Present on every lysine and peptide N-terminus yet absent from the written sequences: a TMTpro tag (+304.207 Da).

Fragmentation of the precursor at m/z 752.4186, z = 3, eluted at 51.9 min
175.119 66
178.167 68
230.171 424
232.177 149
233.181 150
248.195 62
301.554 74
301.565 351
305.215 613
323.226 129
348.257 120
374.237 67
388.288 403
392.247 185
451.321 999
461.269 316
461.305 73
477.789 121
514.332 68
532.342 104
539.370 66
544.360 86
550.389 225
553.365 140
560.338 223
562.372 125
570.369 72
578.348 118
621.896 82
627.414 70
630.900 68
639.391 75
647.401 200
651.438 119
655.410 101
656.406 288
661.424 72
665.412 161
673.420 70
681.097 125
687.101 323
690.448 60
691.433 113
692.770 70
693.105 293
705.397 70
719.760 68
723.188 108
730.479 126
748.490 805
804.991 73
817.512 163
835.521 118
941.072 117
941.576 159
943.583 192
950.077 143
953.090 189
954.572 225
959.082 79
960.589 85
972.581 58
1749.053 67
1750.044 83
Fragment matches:
451.321 y1
748.490 y4
305.215 cleaved tag
461.269 b2-H3PO4
550.389 y2
954.572 y6-H3PO4
560.338 b3-H3PO4
392.247 b1
817.512 y5-H3PO4
553.365 b5-H3PO4++
730.479 y4-H2O
477.789 y6-H3PO4++
651.438 y3
621.896 b6-H3PO4++
673.420 b4-H3PO4
705.397 b7-H3PO4++
719.760 p-H3PO4+++
Sequence: SS[Phospho]VIKHS[Phospho]PTVK (good, 90%) or S[Phospho]SVIKHS[Phospho]PTVK (speculative, 5%)
Chemical formula: C76[13C]21H168N18[15N]6O31P2
Monoisotopic mass: 2254.2309 Da
Organism: Mus musculus
Measured neutral mass: 2254.234 Da

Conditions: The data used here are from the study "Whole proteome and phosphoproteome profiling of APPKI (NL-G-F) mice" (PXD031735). Sample from Mus musculus. Sample details: material: brain. The protein sample was treated with trypsin for digestion. MS/MS on Q Exactive HF, fragmentation by HCD.